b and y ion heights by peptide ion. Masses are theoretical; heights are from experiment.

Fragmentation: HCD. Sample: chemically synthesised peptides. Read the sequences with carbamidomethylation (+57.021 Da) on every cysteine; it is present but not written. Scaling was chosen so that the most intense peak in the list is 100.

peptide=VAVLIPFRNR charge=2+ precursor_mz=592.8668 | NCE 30
171.113 16 "b2+"
175.119 8 "y1+"
270.181 16 "b3+"
345.196 5 "y5++"
383.265 11 "b4+"
401.738 2 "y6++"
458.280 2 "y7++"
496.349 1 "b5+"
543.333 6 "y9++"
592.331 100 "y4+"
689.384 24 "y5+"
802.468 3 "y6+"
915.552 2 "y7+"
1010.615 2 "b9+"

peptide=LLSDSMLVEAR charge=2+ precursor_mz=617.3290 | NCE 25
175.119 3 "y1+"
227.175 28 "b2+"
246.156 3 "y2+"
294.179 4 "y5++"
314.207 4 "b3+"
375.199 10 "y3+"
474.267 10 "y4+"
504.245 4 "y9++"
587.351 10 "y5+"
718.392 9 "y6+"
805.424 11 "y7+"
859.459 3 "b8+"
920.451 11 "y8+"
1007.483 100 "y9+"
1120.567 9 "y10+"

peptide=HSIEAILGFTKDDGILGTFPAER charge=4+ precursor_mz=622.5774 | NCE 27
175.119 4 "y1+"
236.629 19 "y4++"
310.164 11 "y5++"
326.177 1 "b6++"
338.182 3 "b3+"
360.687 3 "y6++"
375.199 5 "y3+"
389.198 2 "y7++"
411.229 2 "b8++"
445.740 4 "y8++"
472.251 100 "y4+"
535.287 2 "b10++"
619.320 23 "y5+"
623.663 9 "b18+++"
651.346 16 "b6+"
714.362 2 "b13++"
717.376 2 "y20+++"
720.367 14 "y6+"
742.873 34 "b14++"
760.391 9 "y14++"
764.430 15 "b7+"
777.389 45 "y7+"
799.415 53 "b15++"
821.452 8 "b8+"
855.957 10 "b16++"
862.436 4 "y16++"
884.467 9 "b17++"
890.473 7 "y8+"
934.991 3 "b18++"
968.520 8 "b9+"
1069.568 5 "b10+"

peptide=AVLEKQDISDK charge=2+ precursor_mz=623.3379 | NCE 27
147.113 22 "y1+"
171.113 35 "b2+"
262.140 14 "y2+"
284.197 13 "b3+"
349.172 20 "y3+"
413.239 11 "b4+"
417.222 10 "y7++"
462.256 23 "y4+"
481.743 11 "y8++"
538.285 100 "y9++"
577.283 9 "y5+"
587.819 15 "y10++"
705.341 24 "y6+"
784.420 28 "b7+"
833.436 34 "y7+"
897.504 13 "b8+"
962.479 46 "y8+"
1075.563 62 "y9+"
1099.563 18 "b10+"

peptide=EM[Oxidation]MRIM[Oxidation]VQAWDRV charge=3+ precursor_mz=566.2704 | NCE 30
118.086 16 "y1+"
274.187 18 "y2+"
277.085 5 "b2+"
389.214 9 "y3+"
412.677 7 "b6++"
575.294 46 "y4+"
645.343 12 "y10++"
646.331 100 "y5+"
710.863 29 "y11++"
774.389 46 "y6+"
824.346 7 "b6+"
873.458 18 "y7+"
923.415 9 "b7+"

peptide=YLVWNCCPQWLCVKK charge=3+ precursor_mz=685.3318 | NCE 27
147.113 9 "y1+"
275.208 8 "y2+"
277.155 94 "b2+"
374.276 4 "y3+"
376.223 14 "b3+"
417.239 1 "y6++"
529.794 6 "y8++"
534.307 14 "y4+"
562.302 3 "b4+"
609.810 5 "y9++"
647.391 12 "y5+"
676.345 4 "b5+"
689.825 17 "y10++"
746.846 47 "y11++"
833.470 11 "y6+"
836.376 1 "b6+"
839.886 94 "y12++"
889.420 100 "y13++"
945.962 10 "y14++"
961.529 2 "y7+"
996.407 1 "b7+"
1058.582 28 "y8+"
1218.612 7 "y9+"
1378.643 5 "y10+"
1492.686 5 "y11+"

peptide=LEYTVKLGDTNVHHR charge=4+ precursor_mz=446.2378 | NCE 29
175.119 22 "y1+"
225.122 10 "y3++"
243.134 32 "b2+"
274.656 5 "y4++"
312.178 25 "y2+"
331.678 4 "y5++"
382.202 26 "y6++"
392.879 13 "y10+++"
406.197 3 "b3+"
425.902 8 "y11+++"
439.715 5 "y7++"
449.237 37 "y3+"
459.585 28 "y12+++"
468.226 34 "y8++"
507.245 5 "b4+"
513.939 100 "y13+++"
524.768 39 "y9++"
556.953 42 "y14+++"
588.815 34 "y10++"
638.349 23 "y11++"
662.348 8 "y5+"
688.873 18 "y12++"
770.405 5 "y13++"
935.444 6 "y8+"
1048.528 4 "y9+"

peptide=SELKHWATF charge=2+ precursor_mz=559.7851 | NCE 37
166.086 100 "y1+"
217.082 84 "b2+"
267.134 79 "y2+"
330.166 10 "b3+"
391.203 16 "b6++"
426.722 14 "b7++"
458.261 7 "b4+"
595.320 19 "b5+"
661.309 14 "y5+"
781.399 17 "b6+"
789.404 6 "y6+"
852.436 22 "b7+"
902.488 9 "y7+"